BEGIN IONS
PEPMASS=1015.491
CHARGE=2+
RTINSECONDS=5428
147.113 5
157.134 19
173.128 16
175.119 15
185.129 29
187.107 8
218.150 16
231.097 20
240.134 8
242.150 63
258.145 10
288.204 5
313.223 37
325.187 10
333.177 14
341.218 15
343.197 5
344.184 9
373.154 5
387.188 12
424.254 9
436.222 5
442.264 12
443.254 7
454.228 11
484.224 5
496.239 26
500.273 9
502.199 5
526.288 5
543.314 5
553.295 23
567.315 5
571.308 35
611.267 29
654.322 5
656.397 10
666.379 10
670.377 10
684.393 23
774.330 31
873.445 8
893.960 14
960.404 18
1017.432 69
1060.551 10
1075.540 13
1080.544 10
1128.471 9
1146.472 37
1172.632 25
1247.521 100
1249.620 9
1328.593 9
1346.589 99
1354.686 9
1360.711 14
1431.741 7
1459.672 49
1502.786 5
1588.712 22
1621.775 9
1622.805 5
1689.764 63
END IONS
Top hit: ALGVTEIVTEGWYDYDAK
Estimated confidence: 99%
PTMs: none
Formula: C93H136N20O31
Monoisotopic mass: 2028.9680 Da
Explained intensity: 78%
Bonds covered: 16 of 17
Residues whose order the peaks leave open: A1-L2
Peak labels:
147.113,y1+
157.134,a2+
185.129,b2+
218.150,y2+
231.097,internal TE
240.134,internal GVT-H2O
242.150,b3+
258.145,internal GVT
313.223,a4+
333.177,y3+
341.218,b4+
344.184,internal TEI
373.154,internal EGW
387.188,internal GVTE
424.254,b5-H2O+
442.264,b5+
496.239,y4+
543.314,a6+
553.295,b6-H2O+
571.308,b6+
611.267,y5+
656.397,a7+
666.379,b7-H2O+
684.393,b7+
774.330,y6+
960.404,y7+
1017.432,y8+
1128.471,y9-H2O+
1146.472,y9+
1247.521,y10+
1346.589,y11+
1459.672,y12+
1588.712,y13+
1689.764,y14+

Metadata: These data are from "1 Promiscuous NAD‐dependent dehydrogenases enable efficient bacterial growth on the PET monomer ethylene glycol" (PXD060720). Sampled organism(s): Paracoccus denitrificans SD1. Sample conditions: material: cells. Digestion of the proteins employed trypsin. Spectra from Orbitrap Exploris 480, fragmentation method HCD.